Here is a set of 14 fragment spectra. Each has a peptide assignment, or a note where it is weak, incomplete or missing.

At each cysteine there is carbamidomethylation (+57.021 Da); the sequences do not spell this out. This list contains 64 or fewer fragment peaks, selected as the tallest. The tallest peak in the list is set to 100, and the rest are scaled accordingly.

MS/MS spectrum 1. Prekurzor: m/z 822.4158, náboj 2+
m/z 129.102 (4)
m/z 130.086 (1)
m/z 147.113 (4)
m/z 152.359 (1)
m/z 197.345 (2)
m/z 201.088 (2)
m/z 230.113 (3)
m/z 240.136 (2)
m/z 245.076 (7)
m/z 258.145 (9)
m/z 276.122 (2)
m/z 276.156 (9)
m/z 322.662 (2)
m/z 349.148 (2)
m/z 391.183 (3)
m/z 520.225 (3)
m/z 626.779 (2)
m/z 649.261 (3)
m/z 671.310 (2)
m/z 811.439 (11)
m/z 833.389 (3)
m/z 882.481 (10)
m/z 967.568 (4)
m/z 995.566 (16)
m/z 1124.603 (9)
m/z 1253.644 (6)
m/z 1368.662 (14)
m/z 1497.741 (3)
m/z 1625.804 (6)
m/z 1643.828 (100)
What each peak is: none made
Possible peptides: no reliable match

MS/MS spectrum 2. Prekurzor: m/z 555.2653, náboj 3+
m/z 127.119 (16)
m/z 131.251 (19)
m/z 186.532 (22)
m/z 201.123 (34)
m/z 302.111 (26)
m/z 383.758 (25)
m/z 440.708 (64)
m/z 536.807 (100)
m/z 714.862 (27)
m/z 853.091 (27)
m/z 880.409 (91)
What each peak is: y7 (880.409), y7++ (440.708), b2 (201.123)
Possible peptides:
#1 SIQDPDKTLEECTK 45%

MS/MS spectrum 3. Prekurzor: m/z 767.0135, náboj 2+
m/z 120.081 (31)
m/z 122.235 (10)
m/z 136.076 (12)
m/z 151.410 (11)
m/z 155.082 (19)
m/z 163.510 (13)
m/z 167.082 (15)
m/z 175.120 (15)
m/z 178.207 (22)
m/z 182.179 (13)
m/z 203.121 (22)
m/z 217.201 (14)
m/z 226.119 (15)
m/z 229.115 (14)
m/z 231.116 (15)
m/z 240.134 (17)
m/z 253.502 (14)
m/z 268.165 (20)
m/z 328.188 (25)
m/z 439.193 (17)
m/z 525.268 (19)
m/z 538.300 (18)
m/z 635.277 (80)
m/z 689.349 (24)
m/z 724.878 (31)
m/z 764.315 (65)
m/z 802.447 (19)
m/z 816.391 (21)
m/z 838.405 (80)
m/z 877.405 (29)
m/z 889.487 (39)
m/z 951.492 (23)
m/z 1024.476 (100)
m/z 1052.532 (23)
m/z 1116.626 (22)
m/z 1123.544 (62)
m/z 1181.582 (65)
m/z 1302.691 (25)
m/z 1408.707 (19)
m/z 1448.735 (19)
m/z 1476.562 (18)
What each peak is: none made
Possible peptides: not identified

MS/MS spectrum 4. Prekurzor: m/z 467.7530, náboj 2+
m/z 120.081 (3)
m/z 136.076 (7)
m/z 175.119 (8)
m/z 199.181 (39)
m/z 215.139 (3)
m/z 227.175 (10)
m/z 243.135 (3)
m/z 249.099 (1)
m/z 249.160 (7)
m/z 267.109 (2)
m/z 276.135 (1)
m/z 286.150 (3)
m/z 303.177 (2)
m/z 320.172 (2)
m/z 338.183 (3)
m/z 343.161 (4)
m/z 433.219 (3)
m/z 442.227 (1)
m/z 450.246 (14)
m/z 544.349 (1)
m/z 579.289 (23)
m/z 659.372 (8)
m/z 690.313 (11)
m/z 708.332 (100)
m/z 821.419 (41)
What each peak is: y5 (708.332), y6 (821.419), a2 (199.181), y4 (579.289), y3 (450.246), b2 (227.175), y1 (175.119), y2-NH3 (286.150), internal-LE (243.135), y3-NH3 (433.219), internal-LE-CO (215.139), immonium F (120.081), y2 (303.177), internal-FQ (276.135)
Possible peptides:
#1 LLEEFQR 98%
Formula: C42H67N11O13
Precursor error: -0.6 ppm
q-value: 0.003
Protein's organism: Trichoplusia ni

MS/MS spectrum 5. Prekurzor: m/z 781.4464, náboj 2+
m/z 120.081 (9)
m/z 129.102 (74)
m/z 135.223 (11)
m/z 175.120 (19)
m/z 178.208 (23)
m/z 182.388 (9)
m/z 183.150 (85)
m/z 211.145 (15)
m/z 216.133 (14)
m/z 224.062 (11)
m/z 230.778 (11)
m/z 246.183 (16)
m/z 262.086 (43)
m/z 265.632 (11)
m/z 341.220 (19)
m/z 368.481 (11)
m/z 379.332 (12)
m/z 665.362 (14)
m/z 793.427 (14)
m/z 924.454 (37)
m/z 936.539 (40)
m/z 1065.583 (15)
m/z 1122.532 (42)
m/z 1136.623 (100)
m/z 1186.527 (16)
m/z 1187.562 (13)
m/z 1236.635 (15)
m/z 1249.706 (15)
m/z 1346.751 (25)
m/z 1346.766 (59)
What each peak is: y10 (1136.623), y1-H2O (129.102), y8 (936.539), y12 (1346.751), y2 (246.183), y11 (1249.706), y9 (1065.583), b2 (216.133), y12-NH3++ (665.362), immonium F (120.081)
Possible peptides:
#1 SKPIAETTVEFLVK 90%
Formula: C72H120N16O22
Precursor error: +1.2 ppm
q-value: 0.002
Protein's organism: Trichoplusia ni

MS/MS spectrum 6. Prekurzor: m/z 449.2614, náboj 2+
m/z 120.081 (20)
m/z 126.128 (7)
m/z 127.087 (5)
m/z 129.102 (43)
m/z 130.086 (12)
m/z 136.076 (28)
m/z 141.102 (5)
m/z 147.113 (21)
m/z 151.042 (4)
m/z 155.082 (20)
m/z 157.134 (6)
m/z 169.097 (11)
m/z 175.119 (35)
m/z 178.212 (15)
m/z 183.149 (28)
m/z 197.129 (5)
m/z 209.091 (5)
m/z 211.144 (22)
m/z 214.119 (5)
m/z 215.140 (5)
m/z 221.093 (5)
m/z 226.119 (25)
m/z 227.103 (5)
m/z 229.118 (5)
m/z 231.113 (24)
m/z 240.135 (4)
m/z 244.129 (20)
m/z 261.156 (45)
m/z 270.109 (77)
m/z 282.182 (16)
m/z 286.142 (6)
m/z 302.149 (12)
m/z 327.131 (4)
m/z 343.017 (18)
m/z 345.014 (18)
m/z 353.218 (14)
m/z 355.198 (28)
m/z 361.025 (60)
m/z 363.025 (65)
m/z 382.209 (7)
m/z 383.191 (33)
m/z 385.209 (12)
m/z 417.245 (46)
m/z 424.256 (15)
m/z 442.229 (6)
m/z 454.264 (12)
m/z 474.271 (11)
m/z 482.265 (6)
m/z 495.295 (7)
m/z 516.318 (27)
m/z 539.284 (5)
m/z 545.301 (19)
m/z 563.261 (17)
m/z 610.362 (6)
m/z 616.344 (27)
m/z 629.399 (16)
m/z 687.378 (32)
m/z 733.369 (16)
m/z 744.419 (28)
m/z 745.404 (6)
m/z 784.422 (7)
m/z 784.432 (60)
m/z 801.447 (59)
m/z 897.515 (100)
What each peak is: precursor (897.515), y8 (784.432), y3 (417.245), y1 (175.119), y5 (545.301), b5 (424.256), b4 (353.218), y4 (474.271), a2 (157.134)
Possible peptides:
#1 LAAPAGELR 45%

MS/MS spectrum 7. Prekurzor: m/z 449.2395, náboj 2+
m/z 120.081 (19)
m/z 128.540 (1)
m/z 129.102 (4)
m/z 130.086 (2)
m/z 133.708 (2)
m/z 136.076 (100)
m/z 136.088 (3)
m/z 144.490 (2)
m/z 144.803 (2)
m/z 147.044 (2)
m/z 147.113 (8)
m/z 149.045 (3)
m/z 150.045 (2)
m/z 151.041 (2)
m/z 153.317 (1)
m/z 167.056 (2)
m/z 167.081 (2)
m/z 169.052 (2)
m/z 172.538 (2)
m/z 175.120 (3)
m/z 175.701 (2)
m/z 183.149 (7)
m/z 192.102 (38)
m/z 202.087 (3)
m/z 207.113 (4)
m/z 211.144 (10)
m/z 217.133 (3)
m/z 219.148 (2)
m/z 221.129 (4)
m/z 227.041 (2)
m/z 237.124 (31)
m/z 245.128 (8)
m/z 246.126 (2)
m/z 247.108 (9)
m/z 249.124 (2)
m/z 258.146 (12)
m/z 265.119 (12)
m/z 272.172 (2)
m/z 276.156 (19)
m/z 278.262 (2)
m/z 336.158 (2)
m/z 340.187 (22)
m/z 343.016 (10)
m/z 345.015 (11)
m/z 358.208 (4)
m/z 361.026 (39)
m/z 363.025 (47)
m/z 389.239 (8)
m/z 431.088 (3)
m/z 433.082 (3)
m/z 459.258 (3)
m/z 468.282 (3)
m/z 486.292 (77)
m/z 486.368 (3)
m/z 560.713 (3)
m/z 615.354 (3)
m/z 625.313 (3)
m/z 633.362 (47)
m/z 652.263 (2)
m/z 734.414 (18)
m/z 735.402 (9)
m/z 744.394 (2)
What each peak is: immonium Y (136.076), y4 (486.292), y5 (633.362), a2 (237.124), internal-PLE (340.187), y2 (276.156), immonium F (120.081), y6 (734.414), b2 (265.119), y2-H2O (258.146), internal-PL (211.144), b2-H2O (247.108), y1 (147.113), y3 (389.239), internal-FP (245.128), internal-PL-CO (183.149), y1-H2O (129.102), internal-TF-CO (221.129), internal-FP-CO (217.133), y4-H2O (468.282), y5-H2O (615.354), internal-TFPL (459.258), internal-TF (249.124), y1-NH3 (130.086)
Possible peptides:
#1 YTFPLEK 98%
Formula: C44H64N8O12
Precursor error: +0.1 ppm
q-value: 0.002

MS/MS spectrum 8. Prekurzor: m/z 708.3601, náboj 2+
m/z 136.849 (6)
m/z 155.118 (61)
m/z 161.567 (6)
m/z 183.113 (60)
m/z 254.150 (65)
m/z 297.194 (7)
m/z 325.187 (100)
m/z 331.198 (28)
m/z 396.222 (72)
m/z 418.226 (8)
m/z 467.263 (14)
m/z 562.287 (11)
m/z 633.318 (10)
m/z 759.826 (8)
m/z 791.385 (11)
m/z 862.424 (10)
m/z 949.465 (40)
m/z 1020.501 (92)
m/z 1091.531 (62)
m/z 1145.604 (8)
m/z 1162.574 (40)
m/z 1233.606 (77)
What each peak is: none made
Possible peptides: not identified

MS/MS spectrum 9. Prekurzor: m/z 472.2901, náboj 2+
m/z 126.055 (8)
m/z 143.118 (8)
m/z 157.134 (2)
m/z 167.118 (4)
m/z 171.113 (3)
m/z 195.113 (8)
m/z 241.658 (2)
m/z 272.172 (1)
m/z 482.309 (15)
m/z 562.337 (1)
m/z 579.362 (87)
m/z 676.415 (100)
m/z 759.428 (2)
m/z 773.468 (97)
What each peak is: y6 (676.415), y7 (773.468), y5 (579.362), y4 (482.309), a2 (143.118), internal-PP (195.113), internal-PP-CO (167.118), b2 (171.113), y4++ (241.658), y5-NH3 (562.337), y2 (272.172)
Possible peptides:
#1 AVPPPPLPR 95%
Formula: C45H74N12O10
Precursor error: +0.6 ppm
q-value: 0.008

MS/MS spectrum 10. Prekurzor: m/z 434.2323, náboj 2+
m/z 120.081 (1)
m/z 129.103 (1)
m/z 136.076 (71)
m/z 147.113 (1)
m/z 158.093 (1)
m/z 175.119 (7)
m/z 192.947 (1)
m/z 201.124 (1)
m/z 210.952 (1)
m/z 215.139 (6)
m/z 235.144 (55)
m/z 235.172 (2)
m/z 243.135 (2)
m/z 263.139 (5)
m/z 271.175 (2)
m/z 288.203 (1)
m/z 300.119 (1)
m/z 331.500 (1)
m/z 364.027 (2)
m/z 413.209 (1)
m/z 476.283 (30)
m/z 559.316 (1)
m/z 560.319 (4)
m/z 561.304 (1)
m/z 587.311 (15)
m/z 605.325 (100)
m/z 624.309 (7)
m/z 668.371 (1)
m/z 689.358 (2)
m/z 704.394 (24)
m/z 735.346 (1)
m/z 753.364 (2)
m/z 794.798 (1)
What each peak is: y5 (605.325), immonium Y (136.076), a2 (235.144), y4 (476.283), y6 (704.394), y5-H2O (587.311), y1 (175.119), internal-TI (215.139), b2 (263.139), y2-NH3 (271.175), y2 (288.203), y1-NH3 (158.093)
Possible peptides:
#1 YVESTIR 85%
Formula: C38H62N10O13
Precursor error: +0.3 ppm
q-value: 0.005

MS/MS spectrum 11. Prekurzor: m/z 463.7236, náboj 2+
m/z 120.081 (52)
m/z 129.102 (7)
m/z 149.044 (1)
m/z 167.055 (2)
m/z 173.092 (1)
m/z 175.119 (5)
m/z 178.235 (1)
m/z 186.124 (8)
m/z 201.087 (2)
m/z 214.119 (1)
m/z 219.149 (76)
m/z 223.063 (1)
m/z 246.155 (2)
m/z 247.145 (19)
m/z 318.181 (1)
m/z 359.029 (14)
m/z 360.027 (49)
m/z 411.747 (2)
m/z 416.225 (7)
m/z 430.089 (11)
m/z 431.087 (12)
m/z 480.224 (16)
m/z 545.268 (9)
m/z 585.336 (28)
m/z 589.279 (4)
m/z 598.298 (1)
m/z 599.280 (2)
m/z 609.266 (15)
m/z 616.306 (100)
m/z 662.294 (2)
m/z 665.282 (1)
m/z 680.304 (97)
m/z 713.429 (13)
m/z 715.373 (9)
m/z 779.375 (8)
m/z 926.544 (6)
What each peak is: y6-CH4SO (616.306), y6 (680.304), a2 (219.149), immonium F (120.081), b2 (247.145), y4 (480.224), y5 (609.266), y7-CH4SO (715.373), y5-CH4SO (545.268), y7 (779.375), y4-CH4SO (416.225), y1 (175.119), y2 (246.155), internal-AE (201.087), y6-H2O (662.294), internal-AE-CO (173.092), b3 (318.181)
Possible peptides:
#1 FVAESM(+15.99)AR 95%
Formula: C39H63N11O13S
Precursor error: -0.1 ppm
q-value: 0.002
Protein's organism: Trichoplusia ni

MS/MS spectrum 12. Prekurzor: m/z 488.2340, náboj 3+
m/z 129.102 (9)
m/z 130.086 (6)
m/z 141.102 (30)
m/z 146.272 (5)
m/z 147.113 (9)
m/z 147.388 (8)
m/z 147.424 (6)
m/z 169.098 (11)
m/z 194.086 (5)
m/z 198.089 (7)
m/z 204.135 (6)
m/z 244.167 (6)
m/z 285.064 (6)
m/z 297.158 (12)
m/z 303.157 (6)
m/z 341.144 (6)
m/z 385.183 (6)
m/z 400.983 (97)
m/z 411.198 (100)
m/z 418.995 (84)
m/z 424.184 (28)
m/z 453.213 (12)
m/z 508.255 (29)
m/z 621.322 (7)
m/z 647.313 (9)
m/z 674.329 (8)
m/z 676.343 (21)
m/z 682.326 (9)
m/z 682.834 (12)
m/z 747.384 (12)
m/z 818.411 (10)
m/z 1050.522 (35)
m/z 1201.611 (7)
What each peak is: none made
Possible peptides: unknown

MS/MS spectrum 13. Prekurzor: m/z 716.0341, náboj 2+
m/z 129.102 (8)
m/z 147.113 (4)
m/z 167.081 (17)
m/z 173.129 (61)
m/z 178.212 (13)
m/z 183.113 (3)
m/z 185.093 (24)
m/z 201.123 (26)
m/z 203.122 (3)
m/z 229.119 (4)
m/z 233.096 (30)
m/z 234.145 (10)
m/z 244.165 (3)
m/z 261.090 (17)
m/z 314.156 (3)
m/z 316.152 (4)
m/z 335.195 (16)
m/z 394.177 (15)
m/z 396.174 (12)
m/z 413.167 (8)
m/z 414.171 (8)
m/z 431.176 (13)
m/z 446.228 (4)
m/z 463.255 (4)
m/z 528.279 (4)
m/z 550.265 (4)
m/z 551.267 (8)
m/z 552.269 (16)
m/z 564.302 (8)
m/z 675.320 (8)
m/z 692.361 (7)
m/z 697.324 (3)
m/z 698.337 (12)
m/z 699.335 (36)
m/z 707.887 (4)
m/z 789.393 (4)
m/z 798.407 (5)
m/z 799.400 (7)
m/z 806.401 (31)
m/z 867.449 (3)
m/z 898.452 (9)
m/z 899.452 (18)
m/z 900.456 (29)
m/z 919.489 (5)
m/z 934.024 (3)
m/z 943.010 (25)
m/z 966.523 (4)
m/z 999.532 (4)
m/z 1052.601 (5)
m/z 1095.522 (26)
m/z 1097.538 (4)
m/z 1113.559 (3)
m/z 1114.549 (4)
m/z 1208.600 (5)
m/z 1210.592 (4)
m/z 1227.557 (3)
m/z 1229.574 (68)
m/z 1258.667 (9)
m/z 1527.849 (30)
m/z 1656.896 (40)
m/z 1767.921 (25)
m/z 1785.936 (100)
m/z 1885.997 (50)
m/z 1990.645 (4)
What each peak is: none made
Possible peptides: unknown

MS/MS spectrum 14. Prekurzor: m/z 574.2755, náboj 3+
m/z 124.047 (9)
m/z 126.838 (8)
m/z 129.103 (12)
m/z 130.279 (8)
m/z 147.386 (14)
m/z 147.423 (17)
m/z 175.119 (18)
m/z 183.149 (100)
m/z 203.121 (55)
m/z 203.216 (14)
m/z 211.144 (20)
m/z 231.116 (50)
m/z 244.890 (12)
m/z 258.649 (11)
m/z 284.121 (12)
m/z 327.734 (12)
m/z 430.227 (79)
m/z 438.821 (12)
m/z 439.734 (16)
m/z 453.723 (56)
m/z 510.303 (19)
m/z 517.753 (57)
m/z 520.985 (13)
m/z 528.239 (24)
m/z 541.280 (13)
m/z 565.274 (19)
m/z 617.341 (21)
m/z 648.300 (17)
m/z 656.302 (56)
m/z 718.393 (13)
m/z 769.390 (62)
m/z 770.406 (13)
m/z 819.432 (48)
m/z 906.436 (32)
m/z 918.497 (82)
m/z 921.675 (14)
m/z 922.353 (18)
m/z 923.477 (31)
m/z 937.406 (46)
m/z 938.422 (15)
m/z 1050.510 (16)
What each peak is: none made
Possible peptides: not identified

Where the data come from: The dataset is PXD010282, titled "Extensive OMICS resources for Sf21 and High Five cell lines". The study's record names Spodoptera frugiperda and Trichoplusia ni. Digestion was done with trypsin. Charge deconvolution was applied to those fragments whose charge was readable.